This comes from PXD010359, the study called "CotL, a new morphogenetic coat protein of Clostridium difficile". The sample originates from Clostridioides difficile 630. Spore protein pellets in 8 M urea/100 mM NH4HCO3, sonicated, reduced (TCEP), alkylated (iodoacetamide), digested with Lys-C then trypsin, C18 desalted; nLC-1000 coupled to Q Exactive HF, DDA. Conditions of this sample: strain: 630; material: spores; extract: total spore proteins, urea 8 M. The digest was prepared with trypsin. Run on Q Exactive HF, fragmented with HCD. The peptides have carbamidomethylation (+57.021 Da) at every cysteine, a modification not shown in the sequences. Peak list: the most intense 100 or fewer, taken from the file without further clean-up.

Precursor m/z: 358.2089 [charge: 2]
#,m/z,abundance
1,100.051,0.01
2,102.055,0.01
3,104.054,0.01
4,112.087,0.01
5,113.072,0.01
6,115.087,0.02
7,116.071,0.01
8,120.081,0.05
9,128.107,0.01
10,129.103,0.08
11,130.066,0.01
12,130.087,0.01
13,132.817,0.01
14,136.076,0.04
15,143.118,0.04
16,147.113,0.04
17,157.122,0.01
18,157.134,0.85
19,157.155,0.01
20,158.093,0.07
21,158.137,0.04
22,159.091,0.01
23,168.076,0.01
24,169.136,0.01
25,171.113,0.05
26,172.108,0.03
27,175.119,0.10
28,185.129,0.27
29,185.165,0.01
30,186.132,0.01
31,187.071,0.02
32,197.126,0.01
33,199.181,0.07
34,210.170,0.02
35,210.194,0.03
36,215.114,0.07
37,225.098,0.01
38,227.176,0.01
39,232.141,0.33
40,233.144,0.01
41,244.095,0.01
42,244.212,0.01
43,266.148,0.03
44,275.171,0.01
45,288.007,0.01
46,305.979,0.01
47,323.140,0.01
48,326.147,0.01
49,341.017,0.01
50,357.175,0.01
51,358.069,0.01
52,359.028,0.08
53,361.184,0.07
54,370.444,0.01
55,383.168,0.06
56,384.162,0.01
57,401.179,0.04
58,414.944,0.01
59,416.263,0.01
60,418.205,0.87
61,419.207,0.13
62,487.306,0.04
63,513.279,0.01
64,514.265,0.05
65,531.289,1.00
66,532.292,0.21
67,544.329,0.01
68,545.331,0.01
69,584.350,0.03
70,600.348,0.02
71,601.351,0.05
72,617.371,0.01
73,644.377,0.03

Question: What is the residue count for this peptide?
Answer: 7 amino acid residues.

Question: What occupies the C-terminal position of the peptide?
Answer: R (arginine).

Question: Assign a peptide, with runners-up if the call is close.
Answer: ALIGEGR
Confidence: confident

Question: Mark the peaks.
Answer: 102.055 [immonium E], 112.087 [immonium R-NH3], 143.118 [int IG-CO], 157.134 [a2], 158.093 [y1-NH3], 158.137 [a2 13C], 171.113 [int IG], 175.119 [y1], 185.129 [b2], 186.132 [b2 13C], 187.071 [int GE], 199.181 [int LI-CO], 215.114 [y2-NH3], 227.176 [int LI], 232.141 [y2], 233.144 [y2 13C], 244.095 [int GEG], 266.148 [y5^2], 357.175 [int IGEG], 361.184 [y3], 401.179 [y4-NH3], 418.205 [y4], 419.207 [y4 13C], 513.279 [y5-H2O], 514.265 [y5-NH3], 531.289 [y5], 532.292 [y5 13C], 644.377 [y6]

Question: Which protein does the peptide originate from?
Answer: Peptidyl-tRNA hydrolase (pth, Q181A2), residues 44 to 50.

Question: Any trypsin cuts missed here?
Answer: Zero missed sites.

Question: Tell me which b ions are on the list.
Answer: b2.

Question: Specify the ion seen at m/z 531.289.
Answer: Peak m/z 531.289 -> y5: the last 5 residues (IGEGR), charge 1+.